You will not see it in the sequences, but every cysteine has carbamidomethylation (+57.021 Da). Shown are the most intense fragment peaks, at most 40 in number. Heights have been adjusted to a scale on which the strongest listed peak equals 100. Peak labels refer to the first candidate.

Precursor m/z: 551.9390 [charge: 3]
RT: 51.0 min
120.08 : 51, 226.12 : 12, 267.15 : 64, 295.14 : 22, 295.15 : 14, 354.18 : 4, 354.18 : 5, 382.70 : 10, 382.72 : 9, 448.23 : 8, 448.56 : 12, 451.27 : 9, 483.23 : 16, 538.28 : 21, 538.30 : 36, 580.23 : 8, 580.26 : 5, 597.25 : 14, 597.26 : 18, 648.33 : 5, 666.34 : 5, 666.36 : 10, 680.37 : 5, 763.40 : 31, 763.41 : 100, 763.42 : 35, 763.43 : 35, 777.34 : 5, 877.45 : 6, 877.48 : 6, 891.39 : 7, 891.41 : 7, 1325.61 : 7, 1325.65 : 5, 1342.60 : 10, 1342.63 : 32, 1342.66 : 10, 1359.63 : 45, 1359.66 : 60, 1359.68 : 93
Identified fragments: {"y3 +YLR": 451.27, "y4 +S": 538.30, "y5 +Q": 666.36, "y6 +P": 763.41, "y7 +N": 877.45, "y12": 1359.66, "b2 +FF": 295.14, "b6": 648.33, "b7 +E": 777.34, "b8 +N": 891.39, "y12-NH3": 1342.63, "a2": 267.15, "internal PAGQ": 354.18, "internal PAGQEN": 597.26, "immonium F": 120.08}
Interpretation: FFPAGQENPQSYLR
ID confidence: 0.99
Mods: none | Elemental formula: C76H108N20O22 | Calculated monoisotopic mass: 1652.7947 Da | Precursor error: +0.3 ppm | Explained intensity: 50% | Bonds covered: 7 of 13 | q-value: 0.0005 | Neutral mass: 1652.795 Da

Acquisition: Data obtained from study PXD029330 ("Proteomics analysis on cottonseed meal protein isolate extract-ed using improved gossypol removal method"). In terms of species, the sample is from Gossypium hirsutum. The sample: material: cottonseed meal protein isolate; treatment: gossypol removal (phosphoric acid in ethanol). The peptides result from digestion with trypsin. Instrument: TripleTOF 6600.